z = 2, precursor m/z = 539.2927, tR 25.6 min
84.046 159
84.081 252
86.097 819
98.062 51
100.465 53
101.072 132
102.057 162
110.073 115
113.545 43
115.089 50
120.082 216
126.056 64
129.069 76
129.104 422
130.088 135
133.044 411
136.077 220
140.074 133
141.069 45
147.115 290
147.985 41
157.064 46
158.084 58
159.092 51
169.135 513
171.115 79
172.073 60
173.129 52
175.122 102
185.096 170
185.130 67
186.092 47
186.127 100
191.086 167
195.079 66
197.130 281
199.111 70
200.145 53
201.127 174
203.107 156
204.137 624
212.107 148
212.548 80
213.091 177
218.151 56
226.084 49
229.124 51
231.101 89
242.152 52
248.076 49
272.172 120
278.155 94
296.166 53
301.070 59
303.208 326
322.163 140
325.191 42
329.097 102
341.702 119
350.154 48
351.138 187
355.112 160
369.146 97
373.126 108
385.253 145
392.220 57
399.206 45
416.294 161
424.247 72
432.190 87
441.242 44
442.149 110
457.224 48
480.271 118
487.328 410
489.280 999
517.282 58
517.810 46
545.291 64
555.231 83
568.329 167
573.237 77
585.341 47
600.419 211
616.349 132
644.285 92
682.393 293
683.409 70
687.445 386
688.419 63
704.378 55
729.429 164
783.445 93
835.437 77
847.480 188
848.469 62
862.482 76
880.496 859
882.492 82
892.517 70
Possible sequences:
- ETC(cam)SIALVGK [99%]
Theoretical neutral mass: 1076.5536 Da; Share of listed intensity explained: 40%; Taxon: Homo sapiens; Order not fixed by the main ion series: E1-T2
Fragment annotation: 84.046 = imm(E-H2O), 84.081 = imm(K-NH3), 86.097 = imm(L/I), 102.057 = a1, 129.104 = y1-H2O, 130.088 = y1-NH3, 133.044 = imm(C(cam)), 147.115 = y1, 186.127 = y2-H2O, 203.107 = a2, 204.137 = y2, 213.091 = b2-H2O, 231.101 = b2, 303.208 = y3, 373.126 = b3-H2O, 385.253 = internal SIAL, 416.294 = y4, 424.247 = y8++, 487.328 = y5, 573.237 = b5-H2O, 600.419 = y6, 644.285 = b6-H2O, 687.445 = y7, 847.480 = y8

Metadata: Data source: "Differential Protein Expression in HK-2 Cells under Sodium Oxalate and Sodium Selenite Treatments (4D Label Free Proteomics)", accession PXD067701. The sample was taken from Homo sapiens. Sample details: strain: HK-2; material: cells; treatment: sodium oxalate. enzyme=trypsin. The peptide ions were fragmented by HCD; the mass spectrometer was Q Exactive.